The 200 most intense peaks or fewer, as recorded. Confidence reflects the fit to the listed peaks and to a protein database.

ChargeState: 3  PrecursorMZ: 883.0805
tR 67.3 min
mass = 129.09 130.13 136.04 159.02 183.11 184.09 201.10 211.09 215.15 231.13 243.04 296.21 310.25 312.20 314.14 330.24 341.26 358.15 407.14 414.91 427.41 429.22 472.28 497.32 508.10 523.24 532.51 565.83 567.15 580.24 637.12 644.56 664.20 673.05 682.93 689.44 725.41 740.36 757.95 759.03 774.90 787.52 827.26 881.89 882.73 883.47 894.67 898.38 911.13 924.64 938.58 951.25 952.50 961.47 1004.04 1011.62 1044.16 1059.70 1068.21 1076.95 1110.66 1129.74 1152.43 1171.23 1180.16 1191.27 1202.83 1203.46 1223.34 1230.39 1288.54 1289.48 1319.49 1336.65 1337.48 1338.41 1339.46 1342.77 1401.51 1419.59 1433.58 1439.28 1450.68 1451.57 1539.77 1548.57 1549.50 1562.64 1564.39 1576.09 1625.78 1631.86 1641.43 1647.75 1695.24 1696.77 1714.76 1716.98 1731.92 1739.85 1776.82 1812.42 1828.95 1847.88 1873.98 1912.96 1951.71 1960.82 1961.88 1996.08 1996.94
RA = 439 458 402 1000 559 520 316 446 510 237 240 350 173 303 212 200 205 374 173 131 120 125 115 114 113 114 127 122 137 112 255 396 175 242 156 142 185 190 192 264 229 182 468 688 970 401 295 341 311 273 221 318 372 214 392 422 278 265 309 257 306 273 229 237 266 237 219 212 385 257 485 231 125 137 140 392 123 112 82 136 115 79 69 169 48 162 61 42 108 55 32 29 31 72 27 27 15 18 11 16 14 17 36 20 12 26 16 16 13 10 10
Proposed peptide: LEGAGSATIAEVEMPFYEDKSGMSK, very strong, 98%
Elemental formula: C114H179N27O41S2
Explained intensity: 20%
Cleavages seen: 11 of 24
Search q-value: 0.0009
From protein: Microtubule-associated protein 2 (Map2, P20357)
Residues: 545-569
Species: Mus musculus
Interpreted peaks: 129.09 y1-H2O; 136.04 imm. Y; 183.11 y3 2+; 215.15 a2; 243.04 b2; 497.32 b6-H2O; 637.12 y6; 774.90 y13 2+; 924.64 y16 2+; 1110.66 y20 2+; 1203.46 y23 2+; 1288.54 y11; 1289.48 y11 isotope; 1419.59 y12; 1548.57 y13; 1549.50 y13 isotope; 1647.75 y14; 1776.82 y15; 1847.88 y16; 1960.82 y17; 1961.88 y17 isotope

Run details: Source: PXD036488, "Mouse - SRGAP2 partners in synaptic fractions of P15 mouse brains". The analysed material came from Mus musculus. Recorded for this sample: strain: Swiss; material: brain synaptic membrane fraction; time: postnatal day 15; extract: co-immunoprecipitation, on-bead tryptic digest. Proteins were proteolysed with trypsin. Run on Orbitrap Fusion, fragmented with HCD. Fragment m/z values are accurate only to about 0.5.